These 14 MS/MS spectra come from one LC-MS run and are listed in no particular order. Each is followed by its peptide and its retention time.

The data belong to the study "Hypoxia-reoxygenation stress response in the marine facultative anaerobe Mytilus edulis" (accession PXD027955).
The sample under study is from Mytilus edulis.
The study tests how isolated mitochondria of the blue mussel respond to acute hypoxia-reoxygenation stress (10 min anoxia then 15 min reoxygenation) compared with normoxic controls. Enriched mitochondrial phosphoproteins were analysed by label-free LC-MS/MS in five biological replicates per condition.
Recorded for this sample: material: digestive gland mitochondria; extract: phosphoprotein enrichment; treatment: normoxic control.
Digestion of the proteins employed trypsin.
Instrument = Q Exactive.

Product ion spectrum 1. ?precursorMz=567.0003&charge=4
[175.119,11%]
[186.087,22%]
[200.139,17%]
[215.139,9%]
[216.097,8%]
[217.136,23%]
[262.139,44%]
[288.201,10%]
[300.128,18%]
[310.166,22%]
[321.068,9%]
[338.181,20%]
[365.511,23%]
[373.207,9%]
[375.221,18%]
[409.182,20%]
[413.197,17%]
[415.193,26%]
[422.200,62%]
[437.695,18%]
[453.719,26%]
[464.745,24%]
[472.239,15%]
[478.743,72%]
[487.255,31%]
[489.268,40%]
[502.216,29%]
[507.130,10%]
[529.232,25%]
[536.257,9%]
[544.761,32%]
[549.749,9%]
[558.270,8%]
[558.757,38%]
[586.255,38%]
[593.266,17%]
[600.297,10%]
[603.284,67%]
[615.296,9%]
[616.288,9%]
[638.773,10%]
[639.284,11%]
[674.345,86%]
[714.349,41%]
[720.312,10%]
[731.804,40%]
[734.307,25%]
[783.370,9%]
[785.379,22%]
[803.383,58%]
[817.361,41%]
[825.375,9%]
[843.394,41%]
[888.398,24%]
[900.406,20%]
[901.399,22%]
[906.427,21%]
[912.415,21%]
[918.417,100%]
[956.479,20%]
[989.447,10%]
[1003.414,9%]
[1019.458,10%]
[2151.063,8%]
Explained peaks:
mz,ion
262.139,y2 +DK
375.221,y3 +L
489.268,y4 +N
674.345,y6 +GQ
803.383,y7 +E
918.417,y8 +D
989.447,y9 +A
415.193,b3 +REE
529.232,b4 +N
586.255,b5 +G
714.349,b6 +K
843.394,b7 +E
422.200,b7(2+)
956.479,b8 +I
478.743,b8(2+)
558.757,b9(2+) +C[+57.0215]
638.773,b10(2+) +C[+57.0215]
731.804,b12(2+) +AD
472.239,y4-17
600.297,y5-17
785.379,y7-18
900.406,y8-18
825.375,b7-18
413.197,b7-18(2+)
549.749,b9-18(2+)
186.087,internal GQ
300.128,internal GQN
321.068,internal C[+57.0215]C[+57.0215]
507.130,internal C[+57.0215]C[+57.0215]AD
Peptide call: REENGKEIC[+57.0215]C[+57.0215]ADEGQNLDK - 0.99
tR = 33.9 min

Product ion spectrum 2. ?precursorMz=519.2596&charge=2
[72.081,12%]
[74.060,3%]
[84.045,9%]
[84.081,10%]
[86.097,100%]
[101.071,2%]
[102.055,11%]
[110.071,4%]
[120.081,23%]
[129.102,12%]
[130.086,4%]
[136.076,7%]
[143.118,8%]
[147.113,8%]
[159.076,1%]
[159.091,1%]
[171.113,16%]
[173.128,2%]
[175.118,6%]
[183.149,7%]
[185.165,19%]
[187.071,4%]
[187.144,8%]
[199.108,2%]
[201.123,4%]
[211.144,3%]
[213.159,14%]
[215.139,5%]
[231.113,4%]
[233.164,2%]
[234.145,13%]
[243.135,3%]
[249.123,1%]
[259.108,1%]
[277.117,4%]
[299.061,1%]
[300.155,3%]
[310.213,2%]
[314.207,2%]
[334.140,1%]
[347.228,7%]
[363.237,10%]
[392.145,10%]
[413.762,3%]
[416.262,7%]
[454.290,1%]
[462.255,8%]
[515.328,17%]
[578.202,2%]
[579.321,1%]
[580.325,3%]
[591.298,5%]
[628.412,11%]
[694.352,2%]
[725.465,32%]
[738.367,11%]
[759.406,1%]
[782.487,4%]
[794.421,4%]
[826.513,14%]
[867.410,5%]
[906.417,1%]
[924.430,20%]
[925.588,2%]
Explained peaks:
mz,ion
147.113,y1 +K
234.145,y2 +S
347.228,y3 +L
462.255,y4 +D
591.298,y5 +E
738.367,y6 +F
867.410,y7 +E
924.430,y8 +G
171.113,b2 +LG
300.155,b3 +E
129.102,y1-18
130.086,y1-17
906.417,y8-18
143.118,a2
159.076,internal GE-28
173.128,internal LS-28
187.071,internal GE
201.123,internal LS
249.123,internal EF-28
259.108,internal EF-18
277.117,internal EF
334.140,internal GEF
392.145,internal FED
84.045,imm. E-18
84.081,imm. K-17
86.097,imm. L/I
102.055,imm. E
120.081,imm. F
Peptide call: LGEFEDLSK - 0.99
Probably co-isolated: LVTPIVLQR [z=2] - y1 175.118, b2 213.159, b3 314.207, y3 416.262, y4 515.328, y5 628.412, y6 725.465, y7 826.513, y8 925.588
tR = 74.9 min

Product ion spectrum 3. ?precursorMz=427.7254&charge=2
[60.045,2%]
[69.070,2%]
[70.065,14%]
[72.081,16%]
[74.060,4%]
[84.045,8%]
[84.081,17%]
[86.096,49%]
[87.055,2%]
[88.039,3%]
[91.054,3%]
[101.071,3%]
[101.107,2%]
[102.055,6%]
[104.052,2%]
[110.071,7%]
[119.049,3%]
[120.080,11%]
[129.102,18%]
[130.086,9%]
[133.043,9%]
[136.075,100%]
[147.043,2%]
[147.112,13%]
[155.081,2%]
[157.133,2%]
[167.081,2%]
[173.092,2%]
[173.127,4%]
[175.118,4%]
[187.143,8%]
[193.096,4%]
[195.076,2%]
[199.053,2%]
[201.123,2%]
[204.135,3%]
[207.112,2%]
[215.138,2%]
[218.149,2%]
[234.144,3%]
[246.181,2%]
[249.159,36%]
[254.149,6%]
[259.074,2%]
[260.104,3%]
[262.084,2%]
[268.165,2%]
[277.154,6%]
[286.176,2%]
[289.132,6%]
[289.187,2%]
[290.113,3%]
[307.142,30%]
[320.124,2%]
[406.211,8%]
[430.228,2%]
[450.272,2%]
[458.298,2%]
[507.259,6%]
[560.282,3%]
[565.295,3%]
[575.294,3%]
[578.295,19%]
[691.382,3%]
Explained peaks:
mz,ion
147.112,y1 +K
307.142,y2 +C[+57.0215]
406.211,y3 +V
507.259,y4 +T
578.295,y5 +A
691.382,y6 +L
277.154,b2 +YL
129.102,y1-18
130.086,y1-17
289.132,y2-18
290.113,y2-17
560.282,y5-18
249.159,a2
155.081,internal AT-18
173.092,internal AT
173.127,internal TV-28
201.123,internal TV
260.104,internal VC[+57.0215]
268.165,internal LAT-18
286.176,internal LAT
72.081,imm. V
74.060,imm. T
84.081,imm. K-17
86.096,imm. L/I
101.107,imm. K
133.043,imm. C(cam)
136.075,imm. Y
Peptide call: YLATVC[+57.0215]K - 0.99
tR = 29.3 min

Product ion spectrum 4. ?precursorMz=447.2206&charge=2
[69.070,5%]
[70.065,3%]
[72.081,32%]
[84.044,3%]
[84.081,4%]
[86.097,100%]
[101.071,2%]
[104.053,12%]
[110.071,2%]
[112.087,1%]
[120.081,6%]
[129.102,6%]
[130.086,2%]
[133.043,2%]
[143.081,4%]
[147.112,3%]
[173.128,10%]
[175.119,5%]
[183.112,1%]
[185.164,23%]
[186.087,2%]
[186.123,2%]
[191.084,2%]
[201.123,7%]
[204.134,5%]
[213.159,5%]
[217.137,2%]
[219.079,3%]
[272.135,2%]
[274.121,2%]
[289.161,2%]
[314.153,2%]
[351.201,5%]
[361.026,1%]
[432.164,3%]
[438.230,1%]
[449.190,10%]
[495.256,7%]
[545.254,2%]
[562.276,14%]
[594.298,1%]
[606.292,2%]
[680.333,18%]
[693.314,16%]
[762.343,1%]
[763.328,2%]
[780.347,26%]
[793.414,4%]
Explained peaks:
mz,ion
175.119,y1 +R
289.161,y2 +N
449.190,y3 +C[+57.0215]
562.276,y4 +L
693.314,y5 +M
780.347,y6 +S
201.123,b2 +IS
272.135,y2-17
432.164,y3-17
545.254,y4-17
762.343,y6-18
763.328,y6-17
183.112,b2-18
314.153,b3-18
173.128,a2
191.084,internal SM-28
219.079,internal SM
274.121,internal LC[+57.0215]
86.097,imm. L/I
104.053,imm. M
112.087,imm. R-17
133.043,imm. C(cam)
Peptide call: ISMLC[+57.0215]NR - 0.99
Probably co-isolated: VLGQGSFGK [z=2] - y1 147.112, y2 204.134, b2 213.159, y3 351.201, y5 495.256, y7 680.333, y8 793.414
tR = 41.9 min

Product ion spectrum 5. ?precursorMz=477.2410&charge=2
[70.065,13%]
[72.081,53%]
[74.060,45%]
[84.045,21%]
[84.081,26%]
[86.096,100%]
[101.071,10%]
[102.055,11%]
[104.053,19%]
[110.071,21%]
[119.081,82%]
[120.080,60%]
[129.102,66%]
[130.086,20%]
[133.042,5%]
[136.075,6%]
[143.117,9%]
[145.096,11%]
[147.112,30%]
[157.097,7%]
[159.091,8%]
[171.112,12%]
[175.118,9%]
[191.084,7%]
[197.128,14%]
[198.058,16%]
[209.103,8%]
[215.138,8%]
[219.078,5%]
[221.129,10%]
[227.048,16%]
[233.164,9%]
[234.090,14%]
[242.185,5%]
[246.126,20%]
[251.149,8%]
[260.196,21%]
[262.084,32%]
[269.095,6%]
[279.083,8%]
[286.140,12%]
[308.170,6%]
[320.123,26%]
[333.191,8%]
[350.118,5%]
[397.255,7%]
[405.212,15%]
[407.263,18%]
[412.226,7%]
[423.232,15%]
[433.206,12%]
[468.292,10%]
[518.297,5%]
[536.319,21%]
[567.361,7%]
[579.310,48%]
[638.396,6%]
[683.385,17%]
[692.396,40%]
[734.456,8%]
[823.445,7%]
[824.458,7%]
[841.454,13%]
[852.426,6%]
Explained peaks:
mz,ion
147.112,y1 +K
260.196,y2 +L
407.263,y3 +F
579.310,y5 +GD
692.396,y6 +I
852.426,y7 +C[+57.0215]
262.084,b2 +TC[+57.0215]
129.102,y1-18
130.086,y1-17
242.185,y2-18
74.060,a1
234.090,a2
286.140,internal IGD
320.123,internal GDF
433.206,internal IGDF
84.081,imm. K-17
86.096,imm. L/I
120.080,imm. F
133.042,imm. C(cam)
Peptide call: TC[+57.0215]IGDFLK - 0.99
Probably co-isolated: LGTFLFTR [z=2] - b2 171.112, y1 175.118, y3 423.232, y4 536.319, y5 683.385, y7 841.454
tR = 90.5 min

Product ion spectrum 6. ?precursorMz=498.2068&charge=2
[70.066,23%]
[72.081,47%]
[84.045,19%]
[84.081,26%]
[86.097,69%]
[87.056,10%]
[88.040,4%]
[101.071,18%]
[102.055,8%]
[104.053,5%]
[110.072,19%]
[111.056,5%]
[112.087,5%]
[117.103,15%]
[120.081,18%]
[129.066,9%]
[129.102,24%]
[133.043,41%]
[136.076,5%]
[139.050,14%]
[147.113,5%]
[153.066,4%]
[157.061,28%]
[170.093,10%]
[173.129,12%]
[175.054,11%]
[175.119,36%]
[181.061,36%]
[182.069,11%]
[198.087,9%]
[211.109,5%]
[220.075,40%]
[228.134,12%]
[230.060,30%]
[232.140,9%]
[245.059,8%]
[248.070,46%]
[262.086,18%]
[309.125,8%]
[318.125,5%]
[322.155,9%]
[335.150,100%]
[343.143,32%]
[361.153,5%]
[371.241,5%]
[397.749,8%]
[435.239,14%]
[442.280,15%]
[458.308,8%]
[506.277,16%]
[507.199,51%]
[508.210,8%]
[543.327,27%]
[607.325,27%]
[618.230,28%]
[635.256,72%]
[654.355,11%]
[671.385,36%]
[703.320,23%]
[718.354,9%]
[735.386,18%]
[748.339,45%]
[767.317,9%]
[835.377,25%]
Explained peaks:
mz,ion
175.119,y1 +R
335.150,y2 +C[+57.0215]
507.199,y4 +GD
635.256,y5 +Q
748.339,y6 +I
835.377,y7 +S
248.070,b2 +C[+57.0215]S
361.153,b3 +I
318.125,y2-17
618.230,y5-17
309.125,y5-18(2+)
230.060,b2-18
343.143,b3-18
133.043,a1
220.075,a2
84.045,imm. Q-17
86.097,imm. L/I
88.040,imm. D
101.071,imm. Q
112.087,imm. R-17
Peptide call: C[+57.0215]SIQGDC[+57.0215]R - 0.99
tR = 16.2 min

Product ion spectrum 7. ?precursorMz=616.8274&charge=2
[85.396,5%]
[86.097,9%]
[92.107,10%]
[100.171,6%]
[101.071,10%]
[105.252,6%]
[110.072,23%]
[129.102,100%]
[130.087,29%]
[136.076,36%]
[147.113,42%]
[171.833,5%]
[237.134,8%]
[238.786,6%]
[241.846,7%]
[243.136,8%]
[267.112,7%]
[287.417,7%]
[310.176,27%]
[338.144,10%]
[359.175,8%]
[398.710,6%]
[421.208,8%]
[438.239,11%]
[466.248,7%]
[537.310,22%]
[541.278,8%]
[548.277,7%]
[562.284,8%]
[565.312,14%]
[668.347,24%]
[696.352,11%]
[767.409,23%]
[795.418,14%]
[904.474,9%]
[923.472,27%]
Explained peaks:
mz,ion
147.113,y1 +K
310.176,y2 +Y
438.239,y3 +Q
537.310,y4 +V
668.347,y5 +M
767.409,y6 +V
904.474,y7 +H
466.248,b4
565.312,b5 +V
696.352,b6 +M
795.418,b7 +V
923.472,b8 +Q
129.102,y1-18
130.087,y1-17
421.208,y3-17
548.277,b5-17
237.134,internal HV
267.112,internal EH
338.144,internal AEH
359.175,internal MVQ
101.071,imm. Q
110.072,imm. H
136.076,imm. Y
Peptide call: KAEHVMVQYK - 0.99
tR = 16.0 min

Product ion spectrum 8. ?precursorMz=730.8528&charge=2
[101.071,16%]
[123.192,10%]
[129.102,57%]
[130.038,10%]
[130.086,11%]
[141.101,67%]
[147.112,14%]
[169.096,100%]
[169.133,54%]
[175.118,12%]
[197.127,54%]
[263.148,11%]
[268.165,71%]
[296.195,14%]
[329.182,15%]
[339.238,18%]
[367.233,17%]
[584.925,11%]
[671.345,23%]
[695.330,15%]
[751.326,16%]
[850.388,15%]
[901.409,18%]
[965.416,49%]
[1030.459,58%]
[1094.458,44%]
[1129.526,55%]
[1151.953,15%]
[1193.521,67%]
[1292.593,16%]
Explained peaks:
mz,ion
147.112,y1 +K
751.326,y6
850.388,y7 +V
965.416,y8 +D
1094.458,y9 +E
1193.521,y10 +V
1292.593,y11 +V
695.330,y12(2+) +P
169.096,b2 +AP
268.165,b3 +V
367.233,b4 +V
129.102,y1-18
130.086,y1-17
329.182,y3-17
1030.459,y9-64
1129.526,y10-64
141.101,a2
339.238,a4
169.133,internal PV-28
197.127,internal PV
296.195,internal PVV
101.071,imm. Q
Peptide call: APVVEDVEM[+15.9949]EQAK - 0.99
tR = 54.7 min

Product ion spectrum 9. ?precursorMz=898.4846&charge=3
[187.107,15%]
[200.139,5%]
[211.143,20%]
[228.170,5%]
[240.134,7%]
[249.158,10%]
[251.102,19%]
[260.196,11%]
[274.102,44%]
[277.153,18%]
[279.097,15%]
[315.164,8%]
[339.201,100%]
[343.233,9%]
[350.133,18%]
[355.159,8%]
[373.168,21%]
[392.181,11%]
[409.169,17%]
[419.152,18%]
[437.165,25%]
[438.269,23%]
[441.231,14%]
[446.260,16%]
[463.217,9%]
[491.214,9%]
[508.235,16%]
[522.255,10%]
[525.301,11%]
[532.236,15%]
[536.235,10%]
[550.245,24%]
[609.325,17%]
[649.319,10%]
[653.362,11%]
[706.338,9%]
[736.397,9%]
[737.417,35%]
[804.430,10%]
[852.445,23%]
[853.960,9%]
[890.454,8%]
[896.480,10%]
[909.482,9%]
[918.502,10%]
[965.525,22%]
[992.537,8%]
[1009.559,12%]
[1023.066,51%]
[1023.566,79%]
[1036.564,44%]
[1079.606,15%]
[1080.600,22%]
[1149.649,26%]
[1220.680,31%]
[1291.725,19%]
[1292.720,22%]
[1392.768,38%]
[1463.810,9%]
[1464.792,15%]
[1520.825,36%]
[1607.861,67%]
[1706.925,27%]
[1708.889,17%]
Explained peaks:
mz,ion
260.196,y2 +LK
446.260,y4 +GE
609.325,y5 +Y
737.417,y6 +K
852.445,y7 +D
965.525,y8 +L
1036.564,y9 +A
1149.649,y10 +I
1220.680,y11 +A
1291.725,y12 +A
1392.768,y13 +T
1463.810,y14 +A
1520.825,y15 +G
1607.861,y16 +S
804.430,y16(2+)
1706.925,y17 +V
853.960,y17(2+)
1023.066,y20(2+) +PLQ
1079.606,y21(2+) +L
187.107,b2 +VS
373.168,b4 +AD
536.235,b5 +Y
649.319,b6 +L
909.482,y18-17(2+)
240.134,b3-18
355.159,b4-18
508.235,a5
211.143,internal LP
249.158,internal YL-28
251.102,internal DY-28
274.102,internal SAD
277.153,internal YL
279.097,internal DY
315.164,internal QVS
339.201,internal PLQ
350.133,internal ADY
392.181,internal DYL
437.165,internal SADY
438.269,internal PLQV
463.217,internal ADYL
525.301,internal PLQVS
1023.566,y20(2+) 13C
1292.720,y12 13C
Peptide call: VSADYLPLQVSGATAAIALDKYGELK - 0.99
tR = 130.3 min

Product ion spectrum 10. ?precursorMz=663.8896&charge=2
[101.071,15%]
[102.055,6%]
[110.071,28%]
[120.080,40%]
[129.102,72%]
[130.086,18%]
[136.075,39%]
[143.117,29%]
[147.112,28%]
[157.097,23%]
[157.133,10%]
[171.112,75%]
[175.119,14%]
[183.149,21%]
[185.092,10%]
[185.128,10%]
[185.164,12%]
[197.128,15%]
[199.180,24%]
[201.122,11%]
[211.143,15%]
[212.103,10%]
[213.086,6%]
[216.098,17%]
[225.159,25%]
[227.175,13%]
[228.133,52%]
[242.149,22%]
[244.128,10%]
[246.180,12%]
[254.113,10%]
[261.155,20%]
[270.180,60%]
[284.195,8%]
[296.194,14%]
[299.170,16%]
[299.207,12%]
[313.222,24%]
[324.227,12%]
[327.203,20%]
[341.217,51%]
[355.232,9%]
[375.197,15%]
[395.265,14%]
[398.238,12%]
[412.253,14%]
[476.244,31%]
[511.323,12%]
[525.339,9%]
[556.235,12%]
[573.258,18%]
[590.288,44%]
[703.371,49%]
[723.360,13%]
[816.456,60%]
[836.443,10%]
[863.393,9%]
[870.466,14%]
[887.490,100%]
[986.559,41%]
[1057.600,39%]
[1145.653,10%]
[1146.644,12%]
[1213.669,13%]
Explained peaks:
mz,ion
147.112,y1 +K
261.155,y2 +N
375.197,y3 +N
476.244,y4 +T
590.288,y5 +N
703.371,y6 +L
816.456,y7 +L
887.490,y8 +A
986.559,y9 +V
1057.600,y10 +A
171.112,b2 +IG
270.180,b3 +V
341.217,b4 +A
511.323,b6 +VA
129.102,y1-18
130.086,y1-17
244.128,y2-17
573.258,y5-17
870.466,y8-17
143.117,a2
313.222,a4
157.097,internal GV
157.133,internal AL-28
185.128,internal AL
199.180,internal LL-28
216.098,internal NT
227.175,internal LL
228.133,internal LN
242.149,internal AVA
284.195,internal VAL
327.203,internal GVAV
355.232,internal AVAL
412.253,internal ALLN
Peptide call: IGVAVALLNTNNK - 0.99
tR = 83.2 min

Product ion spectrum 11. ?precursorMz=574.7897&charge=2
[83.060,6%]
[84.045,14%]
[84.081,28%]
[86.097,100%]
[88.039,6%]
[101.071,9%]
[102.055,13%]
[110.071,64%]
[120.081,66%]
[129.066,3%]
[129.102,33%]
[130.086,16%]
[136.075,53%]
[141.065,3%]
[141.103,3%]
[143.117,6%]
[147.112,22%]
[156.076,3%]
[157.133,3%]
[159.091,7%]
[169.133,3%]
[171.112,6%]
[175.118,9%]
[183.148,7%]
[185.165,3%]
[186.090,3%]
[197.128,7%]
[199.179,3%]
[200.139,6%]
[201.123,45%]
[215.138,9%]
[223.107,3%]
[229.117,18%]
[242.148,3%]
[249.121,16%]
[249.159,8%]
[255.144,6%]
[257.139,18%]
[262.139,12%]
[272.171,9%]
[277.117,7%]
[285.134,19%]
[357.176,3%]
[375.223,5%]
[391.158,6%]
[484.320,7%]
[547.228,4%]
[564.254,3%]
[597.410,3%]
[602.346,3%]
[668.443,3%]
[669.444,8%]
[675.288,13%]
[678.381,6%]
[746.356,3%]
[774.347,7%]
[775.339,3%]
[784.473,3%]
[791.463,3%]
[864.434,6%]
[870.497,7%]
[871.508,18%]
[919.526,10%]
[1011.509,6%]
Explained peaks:
mz,ion
147.112,y1 +K
262.139,y2 +D
375.223,y3 +L
602.346,y5 +QV
864.434,y7 +FD
1011.509,y8 +F
285.134,b2 +HF
547.228,b4 +FD
675.288,b5 +Q
774.347,b6 +V
129.102,y1-18
130.086,y1-17
257.139,a2
746.356,a6
201.123,internal LD-28
229.117,internal LD
391.158,internal FDQ
84.045,imm. Q-17
84.081,imm. K-17
86.097,imm. L/I
88.039,imm. D
101.071,imm. Q
110.071,imm. H
120.081,imm. F
Peptide call: HFFDQVLDK - 0.99
tR = 84.2 min

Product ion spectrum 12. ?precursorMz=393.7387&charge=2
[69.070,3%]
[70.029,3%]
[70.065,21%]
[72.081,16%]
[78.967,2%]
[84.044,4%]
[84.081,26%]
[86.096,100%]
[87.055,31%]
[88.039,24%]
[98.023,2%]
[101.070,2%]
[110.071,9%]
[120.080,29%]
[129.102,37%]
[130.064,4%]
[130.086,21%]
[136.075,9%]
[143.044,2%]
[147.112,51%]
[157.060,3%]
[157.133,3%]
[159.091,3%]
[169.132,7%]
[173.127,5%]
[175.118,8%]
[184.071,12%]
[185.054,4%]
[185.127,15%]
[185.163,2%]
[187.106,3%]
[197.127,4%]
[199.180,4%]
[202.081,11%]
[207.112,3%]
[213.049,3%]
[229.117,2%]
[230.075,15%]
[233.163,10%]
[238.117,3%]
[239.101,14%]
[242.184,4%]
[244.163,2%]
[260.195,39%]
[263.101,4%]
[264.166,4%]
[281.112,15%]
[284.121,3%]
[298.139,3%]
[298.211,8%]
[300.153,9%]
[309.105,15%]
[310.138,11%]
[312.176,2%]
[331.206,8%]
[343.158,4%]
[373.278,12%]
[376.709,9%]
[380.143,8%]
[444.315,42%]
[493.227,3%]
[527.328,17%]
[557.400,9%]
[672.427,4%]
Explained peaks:
mz,ion
147.112,y1 +K
260.195,y2 +L
373.278,y3 +I
444.315,y4 +A
557.400,y5 +L
672.427,y6 +D
230.075,b2 +ND
343.158,b3 +L
129.102,y1-18
130.086,y1-17
242.184,y2-18
213.049,b2-17
87.055,a1
202.081,a2
157.133,internal LA-28
185.127,internal LA
229.117,internal DL
298.211,internal LAI
300.153,internal DLA
84.081,imm. K-17
86.096,imm. L/I
88.039,imm. D
Peptide call: NDLAILK - 0.95; NDIALIK - 0.05
tR = 61.8 min

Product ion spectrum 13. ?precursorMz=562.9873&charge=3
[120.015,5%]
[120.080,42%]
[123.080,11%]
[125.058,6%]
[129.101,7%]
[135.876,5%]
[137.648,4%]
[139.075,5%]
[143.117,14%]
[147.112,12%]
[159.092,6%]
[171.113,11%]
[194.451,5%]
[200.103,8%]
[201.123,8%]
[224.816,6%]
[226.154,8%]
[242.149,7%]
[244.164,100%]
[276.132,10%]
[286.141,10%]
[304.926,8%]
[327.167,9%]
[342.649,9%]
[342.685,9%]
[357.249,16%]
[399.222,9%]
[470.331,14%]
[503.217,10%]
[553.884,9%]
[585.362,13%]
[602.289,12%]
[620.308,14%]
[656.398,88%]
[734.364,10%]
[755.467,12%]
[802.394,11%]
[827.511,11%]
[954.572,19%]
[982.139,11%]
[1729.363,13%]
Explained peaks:
mz,ion
147.112,y1 +K
244.164,y2 +P
357.249,y3 +L
470.331,y4 +I
585.362,y5 +D
656.398,y6 +A
755.467,y7 +V
954.572,y10 +GAA
620.308,b6
129.101,y1-18
226.154,y2-18
503.217,b5-18
602.289,b6-18
143.117,internal IG-28
171.113,internal IG
200.103,internal GAA
242.149,internal IGA
276.132,internal FQ
286.141,internal VAD
399.222,internal VADI
120.080,imm. F
Peptide call: SAFQSVIGAAVADILPK - 0.99
tR = 145.7 min

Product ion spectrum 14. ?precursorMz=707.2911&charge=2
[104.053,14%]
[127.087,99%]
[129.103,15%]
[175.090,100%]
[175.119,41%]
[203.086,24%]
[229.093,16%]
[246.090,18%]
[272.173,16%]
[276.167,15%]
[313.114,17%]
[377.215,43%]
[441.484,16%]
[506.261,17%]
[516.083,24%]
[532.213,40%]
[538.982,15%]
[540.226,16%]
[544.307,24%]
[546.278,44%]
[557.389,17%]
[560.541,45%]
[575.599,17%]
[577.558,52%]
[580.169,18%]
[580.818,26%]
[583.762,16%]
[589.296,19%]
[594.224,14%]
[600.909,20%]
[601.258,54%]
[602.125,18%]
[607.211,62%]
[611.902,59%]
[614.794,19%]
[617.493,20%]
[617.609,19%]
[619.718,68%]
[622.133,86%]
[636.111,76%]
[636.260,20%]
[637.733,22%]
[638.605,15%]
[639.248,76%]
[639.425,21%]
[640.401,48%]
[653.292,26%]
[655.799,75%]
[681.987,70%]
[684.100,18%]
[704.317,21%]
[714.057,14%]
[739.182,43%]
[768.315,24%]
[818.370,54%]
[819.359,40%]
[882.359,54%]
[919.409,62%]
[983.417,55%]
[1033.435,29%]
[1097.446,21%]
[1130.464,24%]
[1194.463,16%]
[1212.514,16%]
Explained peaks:
mz,ion
175.119,y1 +R
276.167,y2 +T
377.215,y3 +T
506.261,y4 +E
653.292,y5 +M[+15.9949]
768.315,y6 +D
882.359,y7 +N
983.417,y8 +T
1097.446,y9 +N
203.086,b2 +AM
532.213,b5 +NNT
589.296,y5-64
636.260,y5-17
704.317,y6-64
818.370,y7-64
919.409,y8-64
540.226,y9-18(2+)
1194.463,y10-17
175.090,a2
104.053,imm. M
Peptide call: AMNNTNDM[+15.9949]ETTR - 0.99
tR = 13.3 min